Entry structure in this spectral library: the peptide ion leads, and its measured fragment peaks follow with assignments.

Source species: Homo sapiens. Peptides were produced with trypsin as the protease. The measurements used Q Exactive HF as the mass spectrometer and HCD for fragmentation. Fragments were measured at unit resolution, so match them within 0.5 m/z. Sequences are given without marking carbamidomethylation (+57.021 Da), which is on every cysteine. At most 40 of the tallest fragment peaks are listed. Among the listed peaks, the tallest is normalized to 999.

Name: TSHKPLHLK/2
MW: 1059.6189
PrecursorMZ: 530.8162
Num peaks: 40
129.13 369 y1-H2O
130.07 138
147.13 244 y1
161.11 127 a2
225.14 160
251.14 199
260.19 324 y2
266.19 348
307.22 189
308.06 324 b3-H2O
326.18 252 b3
348.15 303
349.95 235
363.99 352
387.15 107
392.18 202
393.16 140
397.24 313 y3
398.26 111 y3 iso1
401.12 169
401.73 121
433.31 108
437.06 844 y7^2+
443.99 270
454.21 198 b4
457.91 263 b8^2+
461.35 213
462.45 111
476.36 266
477.30 106
480.52 310 y8^2+
500.08 141
513.03 143
522.01 159 parent-H2O^2+
589.32 216
607.36 999 y5
608.37 442 y5 iso1
735.50 416 y6
736.52 235 y6 iso1
801.37 124 b7
Confidence in the match: confident, 99%

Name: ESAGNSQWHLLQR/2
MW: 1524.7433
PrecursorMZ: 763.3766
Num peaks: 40
159.14 167 W immonium
175.13 490 y1
181.18 137
189.17 120 a2
199.11 282 b2-H2O
216.11 121
217.11 118 b2
224.09 193
226.17 232
243.18 129
251.19 142
252.14 116
269.17 144
270.12 207 b3-H2O
286.24 191
303.18 320 y2
324.23 121
330.15 153
339.23 214
399.29 124 y3-NH3
416.25 510 y3
417.16 163 y3 iso1
529.28 779 y4
530.31 189 y4 iso1
539.34 118
666.42 999 y5
667.48 311 y5 iso1
754.68 145 parent-H2O^2+
852.48 539 y6
853.55 296 y6 iso1
963.49 118 y7-NH3
980.53 262 y7
981.52 179 y7 iso1
1002.50 204
1003.49 240
1067.54 317 y8
1068.55 240 y8 iso1
1182.53 121
1238.62 229 y10
1239.56 167 y10 iso1
Confidence in the match: confident, 99%

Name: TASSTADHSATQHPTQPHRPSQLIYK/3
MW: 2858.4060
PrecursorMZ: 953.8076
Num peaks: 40
129.21 332 y1-H2O
130.17 245
145.11 730 a2
147.21 442 y1
173.18 474 b2
240.15 280
242.24 276 b3-H2O
260.19 308 b3
310.18 599 y2
341.28 493
486.42 278
571.26 377
572.22 246
628.69 285
634.42 276 b7
675.33 256
684.49 259
699.08 259
723.43 258
739.37 245
743.21 284
771.38 247 b8
778.07 292
783.01 402 y13^2+
889.49 285
890.52 282
895.47 340
911.58 255
926.48 260
1001.98 254 y17^2+
1004.72 316 y8
1029.40 277
1036.45 254
1045.51 357 y18^2+
1104.97 273
1158.58 284 b12
1162.91 436 b22^2+
1238.70 999 y10
1239.60 364 y10 iso1
1564.71 249
Confidence in the match: confident, 99%